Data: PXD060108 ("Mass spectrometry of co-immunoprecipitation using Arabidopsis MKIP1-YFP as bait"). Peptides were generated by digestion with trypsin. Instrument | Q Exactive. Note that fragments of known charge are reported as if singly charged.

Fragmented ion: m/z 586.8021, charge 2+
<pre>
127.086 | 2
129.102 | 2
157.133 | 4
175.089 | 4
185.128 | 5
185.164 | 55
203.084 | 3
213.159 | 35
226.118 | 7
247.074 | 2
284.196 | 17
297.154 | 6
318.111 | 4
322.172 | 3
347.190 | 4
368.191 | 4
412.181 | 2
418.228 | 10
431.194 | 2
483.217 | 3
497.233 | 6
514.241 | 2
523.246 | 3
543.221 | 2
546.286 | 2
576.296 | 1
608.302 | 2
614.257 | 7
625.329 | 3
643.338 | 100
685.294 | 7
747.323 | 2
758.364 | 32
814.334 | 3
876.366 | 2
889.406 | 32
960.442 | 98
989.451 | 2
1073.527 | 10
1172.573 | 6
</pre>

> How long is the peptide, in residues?
Residue count: 11.

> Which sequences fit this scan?
VLAMDPQAAEK
Estimated confidence: 99%
Also possible: none close

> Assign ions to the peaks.
129.102: y1-H2O
157.133: internal LA-CO
175.089: internal AM-CO
185.128: internal LA
185.164: a2
203.084: internal AM
213.159: b2
226.118: internal PQ
247.074: internal MD
284.196: b3
297.154: internal PQA
318.111: internal AMD
322.172: y6++
347.190: y3
368.191: internal PQAA
412.181: internal DPQA
418.228: y4
431.194: internal LAMD
497.233: internal PQAAE
546.286: y5
625.329: y6-H2O
643.338: y6
758.364: y7
889.406: y8
960.442: y9
1073.527: y10

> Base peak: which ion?
m/z 643.338 is labelled y6, which refers to the last 6 residues (PQAAEK), charge 1+.

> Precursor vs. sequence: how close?
The m/z should be 586.8026 in theory, so the error is -0.9 ppm.

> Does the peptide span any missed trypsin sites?
No missed sites.

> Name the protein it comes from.
Alpha-glucan water dikinase 1, chloroplastic (GWD1, Q9SAC6), residues 76 to 86; the same sequence is also encoded elsewhere (other genes: 2).